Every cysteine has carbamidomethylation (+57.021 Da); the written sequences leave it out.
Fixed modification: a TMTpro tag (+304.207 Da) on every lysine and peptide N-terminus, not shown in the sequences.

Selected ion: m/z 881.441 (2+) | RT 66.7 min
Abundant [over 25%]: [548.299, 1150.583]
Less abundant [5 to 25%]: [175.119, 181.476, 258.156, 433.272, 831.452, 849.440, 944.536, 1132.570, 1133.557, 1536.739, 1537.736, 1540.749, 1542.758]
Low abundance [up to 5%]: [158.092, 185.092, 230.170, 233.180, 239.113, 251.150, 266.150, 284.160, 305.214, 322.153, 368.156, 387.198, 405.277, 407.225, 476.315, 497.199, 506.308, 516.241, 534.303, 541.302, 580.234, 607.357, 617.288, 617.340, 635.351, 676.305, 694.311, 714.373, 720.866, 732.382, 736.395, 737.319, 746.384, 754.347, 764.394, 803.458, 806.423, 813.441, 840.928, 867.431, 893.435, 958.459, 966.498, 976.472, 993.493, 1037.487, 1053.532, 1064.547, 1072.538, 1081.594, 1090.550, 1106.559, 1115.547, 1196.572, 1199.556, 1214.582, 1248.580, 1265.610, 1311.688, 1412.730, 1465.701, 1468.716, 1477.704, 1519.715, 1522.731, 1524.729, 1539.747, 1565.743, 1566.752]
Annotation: 175.119 -> y_1 +R; 322.153 -> y_2 +M(ox); 580.234 -> y_4 +EE; 1214.582 -> y_10; 433.272 -> b_1 +Q; 548.299 -> b_2 +D; 732.382 -> b_4 +PS; 831.452 -> b_5 +V; 944.536 -> b_6 +L; 1081.594 -> b_7 +H; 541.302 -> b_7²⁺; 1311.688 -> b_9 +TE; 720.866 -> b_10²⁺ +E; 158.092 -> y_1-NH3; 258.156 -> y_2-CH4SO; 387.198 -> y_3-CH4SO; 516.241 -> y_4-CH4SO; 617.288 -> y_5-CH4SO; 754.347 -> y_6-CH4SO; 867.431 -> y_7-CH4SO; 966.498 -> y_8-CH4SO; 1053.532 -> y_9-CH4SO; 1150.583 -> y_10-CH4SO; 1196.572 -> y_10-H2O; 1265.610 -> y_11-CH4SO; 714.373 -> b_4-H2O; 813.441 -> b_5-H2O; 405.277 -> a_1; 803.458 -> a_5; 849.440 -> prec-CH4SO²⁺; 266.150 -> int. PSV-H2O; 284.160 -> int. PSV; 368.156 -> int. HTE; 497.199 -> int. HTEE; 534.303 -> int. PSVLH; 635.351 -> int. PSVLHT; 305.214 -> intact tag
Candidates, best first:
1. QDPSVLHTEEM(ox)R, very high, 99%
Mods: oxidation on M11; Chemical formula: C67[13C]7H121N19[15N]2O26S; Calculated mass: 1760.8688 Da; Intensity explained: 63%; Backbone bonds with an ion: 10 of 11; Precursor neutral mass: 1760.867 Da; Residues whose order the peaks leave open: P3-S4

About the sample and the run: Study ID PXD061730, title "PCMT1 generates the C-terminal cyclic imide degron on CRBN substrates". Species in the dataset: Homo sapiens and Mus musculus. Experimental condition: run type: fraction series; material: hippocampus; tmt channels: wild type and Crbn knockout mice (4 each); fraction: 10. The proteins were cleaved with trypsin. Data were collected with HCD fragmentation on Orbitrap Eclipse.